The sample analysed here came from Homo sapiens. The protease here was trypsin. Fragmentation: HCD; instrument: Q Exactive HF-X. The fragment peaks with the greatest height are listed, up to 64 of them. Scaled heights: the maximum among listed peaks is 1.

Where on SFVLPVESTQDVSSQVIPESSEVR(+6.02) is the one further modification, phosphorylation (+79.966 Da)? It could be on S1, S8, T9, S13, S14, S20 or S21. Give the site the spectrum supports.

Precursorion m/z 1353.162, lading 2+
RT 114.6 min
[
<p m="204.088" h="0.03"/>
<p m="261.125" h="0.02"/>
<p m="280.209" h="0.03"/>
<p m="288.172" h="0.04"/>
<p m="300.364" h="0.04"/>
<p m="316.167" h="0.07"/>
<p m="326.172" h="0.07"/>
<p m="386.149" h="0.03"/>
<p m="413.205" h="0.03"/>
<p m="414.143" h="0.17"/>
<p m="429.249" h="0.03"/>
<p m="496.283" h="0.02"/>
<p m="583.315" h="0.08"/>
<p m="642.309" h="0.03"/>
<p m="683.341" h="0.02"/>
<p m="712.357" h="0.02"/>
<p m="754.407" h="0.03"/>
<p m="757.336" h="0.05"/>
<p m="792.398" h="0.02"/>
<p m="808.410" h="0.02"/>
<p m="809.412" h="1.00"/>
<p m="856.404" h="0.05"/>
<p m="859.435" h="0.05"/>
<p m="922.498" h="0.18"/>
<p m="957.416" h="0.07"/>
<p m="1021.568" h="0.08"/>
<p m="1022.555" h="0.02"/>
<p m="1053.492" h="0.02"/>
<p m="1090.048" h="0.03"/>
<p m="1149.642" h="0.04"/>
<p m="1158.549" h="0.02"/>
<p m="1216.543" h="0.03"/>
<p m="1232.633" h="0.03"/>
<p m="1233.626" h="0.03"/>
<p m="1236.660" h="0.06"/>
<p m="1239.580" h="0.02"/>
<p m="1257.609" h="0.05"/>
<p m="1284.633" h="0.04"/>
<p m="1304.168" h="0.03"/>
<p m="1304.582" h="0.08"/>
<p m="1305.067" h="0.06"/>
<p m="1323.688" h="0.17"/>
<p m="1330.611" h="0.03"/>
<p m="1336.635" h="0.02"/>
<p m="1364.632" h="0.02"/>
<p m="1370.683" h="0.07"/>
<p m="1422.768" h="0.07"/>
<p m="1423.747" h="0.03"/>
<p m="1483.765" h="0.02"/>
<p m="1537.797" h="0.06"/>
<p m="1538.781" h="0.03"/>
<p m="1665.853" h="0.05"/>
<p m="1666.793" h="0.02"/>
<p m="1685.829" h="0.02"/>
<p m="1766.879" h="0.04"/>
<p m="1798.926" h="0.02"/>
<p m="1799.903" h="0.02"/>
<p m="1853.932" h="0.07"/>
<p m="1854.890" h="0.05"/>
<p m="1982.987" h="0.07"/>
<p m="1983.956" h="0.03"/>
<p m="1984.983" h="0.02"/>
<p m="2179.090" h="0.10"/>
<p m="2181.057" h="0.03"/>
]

The site of modification is S1; the peptide is S(+79.97)FVLPVESTQDVSSQVIPESSEVR(+6.02). S1 fits b3 at 414.143, y17 at 1853.932 and y20 at 2179.090; the alternative, S8, fails to. Looking at b3 at 414.143, y17 at 1853.932 and y20 at 2179.090, the match is with S1, not with T9. S1, not S13, is consistent with b3 at 414.143, y12 at 1323.688 and y20 at 2179.090.

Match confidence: secure
Peak assignments:
ion	m/z
y2	280.209
y4	496.283
y5	583.315
y6	712.357
y7	809.412
y8	922.498
y9	1021.568
y10	1149.642
y11	1236.660
y12	1323.688
y13	1422.768
y14	1537.797
y15	1665.853
y16	1766.879
y17	1853.932
y18	1982.987
y20	2179.090
y20++	1090.048
b3	414.143
y7-NH3	792.398
b3-H3PO4	316.167
b4-H3PO4	429.249
b7-H3PO4	754.407
b12-H3PO4	1284.633
b12-H2O	1364.632
b16-H3PO4	1685.829
b17-H3PO4	1798.926
a3	386.149
precursor-H3PO4++	1304.168
int(PVE)	326.172
int(PVES)	413.205
int(PVESTQ)	642.309